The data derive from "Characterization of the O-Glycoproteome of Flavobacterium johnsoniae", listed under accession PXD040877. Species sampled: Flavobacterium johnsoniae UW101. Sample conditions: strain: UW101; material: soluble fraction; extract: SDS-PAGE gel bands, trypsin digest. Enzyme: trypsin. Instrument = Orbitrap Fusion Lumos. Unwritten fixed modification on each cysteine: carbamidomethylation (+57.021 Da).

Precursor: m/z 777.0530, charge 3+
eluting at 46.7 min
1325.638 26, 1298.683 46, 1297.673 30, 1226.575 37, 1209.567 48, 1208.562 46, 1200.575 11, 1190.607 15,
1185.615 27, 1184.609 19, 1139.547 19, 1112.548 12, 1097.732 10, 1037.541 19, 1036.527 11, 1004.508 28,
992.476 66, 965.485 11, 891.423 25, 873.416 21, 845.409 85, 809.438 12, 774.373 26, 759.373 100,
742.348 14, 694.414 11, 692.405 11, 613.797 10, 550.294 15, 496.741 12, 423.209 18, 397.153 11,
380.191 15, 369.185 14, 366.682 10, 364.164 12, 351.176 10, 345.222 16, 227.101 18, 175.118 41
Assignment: RPDYIEAFFSVINW[Oxidation]TEVAR - 0.70; another sequence or form - 0.30
Precursor neutral mass: 2328.137 Da
Peak assignments: 175.118 (y1+) | 345.222 (y3+) | 351.176 (b3-H2O+) | 369.185 (b3+) | 380.191 (y6-H2O++) | 423.209 (b7++) | 496.741 (b8++) | 613.797 (b10++) | 759.373 (y6-H2O+) | 774.373 (b6+) | 845.409 (b7+) | 873.416 (y7-H2O+) | 891.423 (y7+) | 992.476 (b8+) | 1004.508 (y8+) | 1139.547 (b9+) | 1190.607 (y10+) | 1208.562 (b10-H2O+) | 1209.567 (b10-H2O+ 13C) | 1226.575 (b10+) | 1325.638 (b11+)